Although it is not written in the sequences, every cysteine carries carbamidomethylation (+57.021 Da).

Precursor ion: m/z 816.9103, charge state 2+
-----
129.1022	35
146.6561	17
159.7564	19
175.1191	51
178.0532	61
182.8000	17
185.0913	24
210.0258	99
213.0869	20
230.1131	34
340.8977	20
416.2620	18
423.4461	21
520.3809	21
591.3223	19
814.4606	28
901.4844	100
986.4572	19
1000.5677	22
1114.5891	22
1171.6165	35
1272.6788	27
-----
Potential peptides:
1. QTMTGNVSAQAQQLR (0.99)
Molecular formula: C65H113N23O24S; Calculated mass: 1631.8050 Da; Precursor error: +0.7 ppm; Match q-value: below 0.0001; Protein match: Mitochondrial small ribosomal subunit Rsm22 (LtaPh_2403200, A0A640KIN5); Residues: 327-341; Neutral mass: 1631.806 Da; Order taken from the database: Q1-T2, A9-Q12, Q13-L14
Fragment ions: {"y1": 175.1191, "y3": 416.2620, "y7": 814.4606, "y8": 901.4844, "y9": 1000.5677, "y10": 1114.5891, "y11": 1171.6165, "y12": 1272.6788, "b2": 230.1131, "b2-NH3": 213.0869}

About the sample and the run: Species listed for the study: Leishmania tarentolae and Trypanosoma cruzi cruzi. Cleaved with trypsin. Instrument = Q Exactive; fragmentation = HCD.